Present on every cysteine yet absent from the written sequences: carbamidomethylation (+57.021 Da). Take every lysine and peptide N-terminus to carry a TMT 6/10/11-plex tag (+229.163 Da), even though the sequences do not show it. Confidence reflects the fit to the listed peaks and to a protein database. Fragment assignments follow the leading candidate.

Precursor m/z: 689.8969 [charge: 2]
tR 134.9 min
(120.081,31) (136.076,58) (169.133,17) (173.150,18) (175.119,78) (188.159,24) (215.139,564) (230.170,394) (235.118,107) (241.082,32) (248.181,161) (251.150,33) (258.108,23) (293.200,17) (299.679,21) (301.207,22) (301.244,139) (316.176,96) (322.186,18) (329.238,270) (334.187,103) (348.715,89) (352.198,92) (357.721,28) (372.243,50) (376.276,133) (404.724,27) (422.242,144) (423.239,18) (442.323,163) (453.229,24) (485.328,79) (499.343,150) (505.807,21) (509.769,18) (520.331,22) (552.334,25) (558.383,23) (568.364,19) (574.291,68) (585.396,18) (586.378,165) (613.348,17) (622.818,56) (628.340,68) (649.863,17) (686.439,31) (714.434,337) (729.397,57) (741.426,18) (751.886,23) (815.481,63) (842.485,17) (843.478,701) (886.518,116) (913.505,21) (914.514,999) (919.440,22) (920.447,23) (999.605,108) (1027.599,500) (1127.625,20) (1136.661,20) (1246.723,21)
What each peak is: 215.139 is y2 | 230.170 is cleaved tag | 235.118 is int. HP | 251.150 is int. LH | 258.108 is int. QE | 301.244 is a1 | 322.186 is int. ALH | 329.238 is b1 | 334.187 is y3-H2O | 352.198 is y3 | 442.323 is b2 | 499.343 is b3 | 558.383 is a4 | 568.364 is b4-H2O | 586.378 is b4 | 686.439 is a5 | 714.434 is b5 | 815.481 is a6 | 843.478 is b6 | 886.518 is a7 | 914.514 is b7 | 920.447 is y9-NH3 | 999.605 is a8 | 1027.599 is b8
Peptide matches:
  VLGSQEALHPV (confidence 99%)
Formula: C59[13C]4H104N15[15N]O18; Monoisotopic mass: 1377.7819 Da; Precursor mass error: -1.9 ppm; Bonds covered: 9 of 10; Protein: Amine oxidase [flavin-containing] A (MAOA, P21397); Location: 380-390; Organism: Homo sapiens; Cleavage: one end was not made by the enzyme; Order not fixed by the main ion series: P10-V11

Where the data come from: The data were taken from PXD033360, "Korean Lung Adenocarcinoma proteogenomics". Sample source (organism): Homo sapiens. Recorded for this sample: material: lung tissue; clinical group: never-smoker lung adenocarcinoma without EGFR or ALK alteration; extract: tryptic peptides, high-pH reversed-phase fraction, global proteome; fraction: 16. The proteins had been digested by trypsin. Mass spectrometer Q Exactive, fragmentation HCD.